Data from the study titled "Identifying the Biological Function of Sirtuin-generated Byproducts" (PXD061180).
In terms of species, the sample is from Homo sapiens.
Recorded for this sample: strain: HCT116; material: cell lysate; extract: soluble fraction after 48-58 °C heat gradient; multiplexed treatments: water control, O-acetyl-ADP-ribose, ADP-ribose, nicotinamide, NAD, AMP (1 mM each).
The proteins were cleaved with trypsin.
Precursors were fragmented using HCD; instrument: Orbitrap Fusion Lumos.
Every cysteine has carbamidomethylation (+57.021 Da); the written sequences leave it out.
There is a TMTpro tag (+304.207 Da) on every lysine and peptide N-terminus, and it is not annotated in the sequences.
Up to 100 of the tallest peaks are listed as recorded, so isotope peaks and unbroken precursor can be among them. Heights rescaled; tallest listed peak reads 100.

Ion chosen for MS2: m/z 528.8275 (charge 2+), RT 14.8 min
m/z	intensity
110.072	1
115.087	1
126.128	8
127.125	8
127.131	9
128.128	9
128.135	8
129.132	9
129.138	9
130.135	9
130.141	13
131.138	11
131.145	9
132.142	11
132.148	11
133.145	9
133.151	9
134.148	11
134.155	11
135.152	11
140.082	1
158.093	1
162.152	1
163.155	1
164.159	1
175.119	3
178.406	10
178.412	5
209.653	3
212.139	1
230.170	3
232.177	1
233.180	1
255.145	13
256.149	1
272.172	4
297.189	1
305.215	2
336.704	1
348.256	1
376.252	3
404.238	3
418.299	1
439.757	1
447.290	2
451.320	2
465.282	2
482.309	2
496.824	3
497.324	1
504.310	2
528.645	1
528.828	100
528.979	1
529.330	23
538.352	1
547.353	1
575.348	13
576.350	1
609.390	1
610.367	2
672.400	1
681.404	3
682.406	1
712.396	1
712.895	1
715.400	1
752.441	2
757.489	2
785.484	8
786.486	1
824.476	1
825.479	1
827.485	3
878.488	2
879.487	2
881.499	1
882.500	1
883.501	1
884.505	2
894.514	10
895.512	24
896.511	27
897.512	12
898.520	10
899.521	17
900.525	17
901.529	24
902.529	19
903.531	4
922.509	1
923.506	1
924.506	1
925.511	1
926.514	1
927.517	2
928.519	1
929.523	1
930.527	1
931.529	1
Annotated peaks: 175.119 [y1] | 272.172 [y2] | 482.309 [y4] | 610.367 [y6] | 681.404 [y7] | 376.252 [b1] | 447.290 [b2] | 504.310 [b3] | 575.348 [b4] | 672.400 [b5] | 785.484 [b6] | 158.093 [y1-NH3] | 255.145 [y2-NH3] | 465.282 [y4-NH3] | 348.256 [a1] | 547.353 [a4] | 757.489 [a6] | 528.828 [precursor++] | 305.215 [tag ion] | 126.128 [tag reporter] | 127.125 [tag reporter] | 127.131 [tag reporter] | 128.128 [tag reporter] | 128.135 [tag reporter] | 129.132 [tag reporter] | 129.138 [tag reporter] | 130.135 [tag reporter] | 130.141 [tag reporter] | 131.138 [tag reporter] | 131.145 [tag reporter] | 132.142 [tag reporter] | 132.148 [tag reporter] | 133.145 [tag reporter] | 133.151 [tag reporter] | 134.148 [tag reporter] | 134.155 [tag reporter] | 135.152 [tag reporter] | 256.149 [y2-NH3 iso1] | 529.330 [precursor++ iso1] | 576.350 [b4 iso1] | 682.406 [y7 iso1] | 786.486 [b6 iso1]
Possible sequences:
  AAGAPLPR, 0.99
Modified residues: only the fixed ones | Chemical formula: C41[13C]7H82N12[15N]2O12 | Calculated mass: 1055.6412 Da | Bond coverage: 7 of 7 | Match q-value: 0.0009 | Precursor neutral mass: 1055.640 Da | Specificity: one end was not made by the enzyme